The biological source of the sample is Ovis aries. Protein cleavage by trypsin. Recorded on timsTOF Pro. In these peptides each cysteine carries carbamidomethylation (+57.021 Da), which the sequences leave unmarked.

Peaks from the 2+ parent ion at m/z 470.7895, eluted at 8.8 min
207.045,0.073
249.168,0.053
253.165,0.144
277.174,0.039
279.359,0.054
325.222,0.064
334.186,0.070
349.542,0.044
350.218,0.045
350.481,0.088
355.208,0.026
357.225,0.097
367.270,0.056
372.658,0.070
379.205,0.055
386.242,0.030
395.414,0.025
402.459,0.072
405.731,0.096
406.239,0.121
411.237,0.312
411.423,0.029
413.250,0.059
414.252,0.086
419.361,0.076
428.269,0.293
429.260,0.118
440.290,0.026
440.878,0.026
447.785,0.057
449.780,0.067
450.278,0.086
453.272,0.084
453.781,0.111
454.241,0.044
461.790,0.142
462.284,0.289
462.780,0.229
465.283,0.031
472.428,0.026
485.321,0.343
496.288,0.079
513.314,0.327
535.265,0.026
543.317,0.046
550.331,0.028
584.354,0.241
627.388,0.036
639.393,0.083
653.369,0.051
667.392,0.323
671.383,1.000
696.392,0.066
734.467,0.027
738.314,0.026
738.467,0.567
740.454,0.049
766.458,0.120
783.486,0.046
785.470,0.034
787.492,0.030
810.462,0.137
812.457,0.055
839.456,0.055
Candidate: LRSGVPGVR (99%)
Elemental formula: C40H73N15O11
Monoisotopic mass: 939.5614 Da
Precursor error: +3.2 ppm
Intensity explained: 65%
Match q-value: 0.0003
Stretches of unproven order: L1-R2, P6-G7
Fragment ions:
ion	m/z
b2-NH3	253.165
b3	357.225
y8-NH3²⁺	405.731
y4-NH3	411.237
b4	414.252
y4	428.269
precursor-H2O²⁺	461.790
precursor-NH3²⁺	462.284
a5	485.321
b5-NH3	496.288
b5	513.314
y6	584.354
a7	639.393
y7-H2O	653.369
b7	667.392
y7	671.383
a8	738.467
b8	766.458
y8-NH3	810.462